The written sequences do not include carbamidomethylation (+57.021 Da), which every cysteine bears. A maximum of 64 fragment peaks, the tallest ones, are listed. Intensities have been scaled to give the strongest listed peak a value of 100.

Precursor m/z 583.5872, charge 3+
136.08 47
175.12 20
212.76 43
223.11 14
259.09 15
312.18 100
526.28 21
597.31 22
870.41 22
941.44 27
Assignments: immonium Y (136.08), y1 (175.12), b2 (259.09), y2 (312.18), y4 (526.28), y5 (597.31), y8 (870.41), y9 (941.44)
Call: EEANNSYAGDTAVDHR (prob. 90%)
Modified residues: none | Molecular formula: C70H105N23O30 | Monoisotopic mass: 1747.7398 Da | Precursor mass error: +0.0 ppm | Intensity explained: 83% | Bond coverage: 7 of 15 | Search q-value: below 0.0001 | Observed mass: 1747.740 Da

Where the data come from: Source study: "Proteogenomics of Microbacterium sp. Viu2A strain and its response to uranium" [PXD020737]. The sample derives from Microbacterium sp. Shotgun proteomics of the bacterium Microbacterium sp. Viu2A exposed to 10 µM uranyl nitrate versus an unexposed control. Cells were sampled 30 min, 4 h and 24 h after exposure, and proteins were identified against a database derived from the strain's complete genome. Sample details: strain: Viu2A. Digestion enzyme: trypsin. Instrument | Q Exactive HF.